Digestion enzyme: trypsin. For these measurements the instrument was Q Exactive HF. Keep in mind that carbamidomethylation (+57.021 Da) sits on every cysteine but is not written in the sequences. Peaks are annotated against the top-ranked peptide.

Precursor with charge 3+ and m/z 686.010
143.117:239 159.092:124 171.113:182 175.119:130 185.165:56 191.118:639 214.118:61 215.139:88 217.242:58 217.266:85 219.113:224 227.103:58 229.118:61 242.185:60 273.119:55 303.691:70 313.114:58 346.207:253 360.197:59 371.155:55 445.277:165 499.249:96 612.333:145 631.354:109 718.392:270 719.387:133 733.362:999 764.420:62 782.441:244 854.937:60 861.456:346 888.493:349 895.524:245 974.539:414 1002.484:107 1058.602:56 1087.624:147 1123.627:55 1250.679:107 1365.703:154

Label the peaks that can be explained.
175.119 y1 | 191.118 a2 | 219.113 b2 | 242.185 int. LK | 273.119 int. SNA | 360.197 y3 | 733.362 y6 | 854.937 y15++ | 861.456 y7 | 974.539 y8 | 1087.624 y9 | 1250.679 y10 | 1365.703 y11

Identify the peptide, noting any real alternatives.
1. AFESNAADYILKPFEQGR - 99%

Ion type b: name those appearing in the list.
b2.